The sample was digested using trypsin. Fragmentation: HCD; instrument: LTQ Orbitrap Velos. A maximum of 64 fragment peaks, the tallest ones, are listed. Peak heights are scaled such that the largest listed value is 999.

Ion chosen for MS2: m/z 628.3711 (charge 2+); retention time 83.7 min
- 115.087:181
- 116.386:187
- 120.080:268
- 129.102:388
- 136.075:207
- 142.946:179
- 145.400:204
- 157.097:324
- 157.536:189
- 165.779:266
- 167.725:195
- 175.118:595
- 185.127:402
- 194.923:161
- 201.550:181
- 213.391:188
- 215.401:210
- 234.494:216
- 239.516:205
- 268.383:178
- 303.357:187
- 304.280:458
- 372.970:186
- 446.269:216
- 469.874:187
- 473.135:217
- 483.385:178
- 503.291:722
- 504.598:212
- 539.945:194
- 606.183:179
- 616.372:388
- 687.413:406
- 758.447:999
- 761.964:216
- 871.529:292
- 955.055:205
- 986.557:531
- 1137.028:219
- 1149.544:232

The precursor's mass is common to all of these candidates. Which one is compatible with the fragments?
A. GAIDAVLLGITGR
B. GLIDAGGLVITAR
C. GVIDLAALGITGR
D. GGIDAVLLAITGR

Option C. In terms of matched b and y ions, the counts are 4 for A, 1 for B, 9 for C and 2 for D.

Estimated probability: 0.99
Labelled peaks: 129.102 a2+, 157.097 b2+, 175.118 y1+, 185.127 internal LA, 446.269 y4+, 503.291 y5+, 616.372 y6+, 687.413 y7+, 758.447 y8+, 871.529 y9+, 986.557 y10+